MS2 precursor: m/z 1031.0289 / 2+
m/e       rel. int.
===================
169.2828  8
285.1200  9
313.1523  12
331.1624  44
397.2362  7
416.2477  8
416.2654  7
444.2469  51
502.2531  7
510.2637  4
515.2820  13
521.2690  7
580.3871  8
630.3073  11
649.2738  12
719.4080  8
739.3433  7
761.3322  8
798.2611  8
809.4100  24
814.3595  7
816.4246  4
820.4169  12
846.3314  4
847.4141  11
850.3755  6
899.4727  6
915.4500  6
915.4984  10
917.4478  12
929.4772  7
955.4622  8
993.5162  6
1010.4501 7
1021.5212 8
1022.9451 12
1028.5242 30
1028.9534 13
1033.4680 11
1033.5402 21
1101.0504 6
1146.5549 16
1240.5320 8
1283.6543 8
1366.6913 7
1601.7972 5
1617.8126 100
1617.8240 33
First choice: TTQIPQFVLDAVVADNSDK - 90%
Modified residues: none | Elemental formula: C90H145N23O32 | Error: +0.3 ppm | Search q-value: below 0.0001
Fragment ions: y6 649.2738; y8 847.4141; y10 1033.4680; y11 1146.5549; y15 1617.8126; y15^2 809.4100; b3 331.1624; b4 444.2469; b7 816.4246; b8 915.4984; b3-H2O 313.1523; a4 416.2477

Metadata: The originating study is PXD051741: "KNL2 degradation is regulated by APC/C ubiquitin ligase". Sample from Arabidopsis thaliana. Conditions of this sample: extract: IgG bead affinity purification, in-gel tryptic digest. Peptides were produced with trypsin as the protease. Measured on maXis.